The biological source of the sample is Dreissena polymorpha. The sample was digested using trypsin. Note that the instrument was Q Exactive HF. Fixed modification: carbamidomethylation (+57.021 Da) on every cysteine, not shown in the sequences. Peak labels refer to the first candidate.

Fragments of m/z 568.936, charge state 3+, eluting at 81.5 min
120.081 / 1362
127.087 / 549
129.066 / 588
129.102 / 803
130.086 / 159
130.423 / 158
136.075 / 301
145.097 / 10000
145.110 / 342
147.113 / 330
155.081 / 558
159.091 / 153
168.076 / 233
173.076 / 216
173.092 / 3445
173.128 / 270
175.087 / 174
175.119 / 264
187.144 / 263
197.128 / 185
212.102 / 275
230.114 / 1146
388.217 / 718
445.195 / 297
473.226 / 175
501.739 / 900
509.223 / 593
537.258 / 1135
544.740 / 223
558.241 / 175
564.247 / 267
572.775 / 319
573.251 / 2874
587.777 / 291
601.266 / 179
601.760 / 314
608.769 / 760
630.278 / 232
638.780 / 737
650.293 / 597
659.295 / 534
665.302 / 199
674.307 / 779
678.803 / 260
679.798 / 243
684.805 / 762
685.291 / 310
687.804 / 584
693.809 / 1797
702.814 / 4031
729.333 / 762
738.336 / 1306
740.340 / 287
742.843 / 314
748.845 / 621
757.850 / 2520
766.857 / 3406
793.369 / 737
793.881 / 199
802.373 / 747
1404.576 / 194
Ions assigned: 147.11 = y1; 388.22 = y4; 674.31 = y13^2; 702.81 = y14^2; 738.34 = y15^2; 766.86 = y16^2; 802.37 = y17^2; 173.09 = b2; 230.11 = b3; 129.10 = y1-H2O; 130.09 = y1-NH3; 665.30 = y13-H2O^2; 693.81 = y14-H2O^2; 729.33 = y15-H2O^2; 757.85 = y16-H2O^2; 793.37 = y17-H2O^2; 155.08 = b2-H2O; 212.10 = b3-H2O; 145.10 = a2; 129.07 = int. AG; 120.08 = Imm-F
Proposed peptide: TAGAGSGFLAAFIDGPSK with a calcium ion in place of two protons (+37.947 Da); the site is not settled
Probability correct: 0.40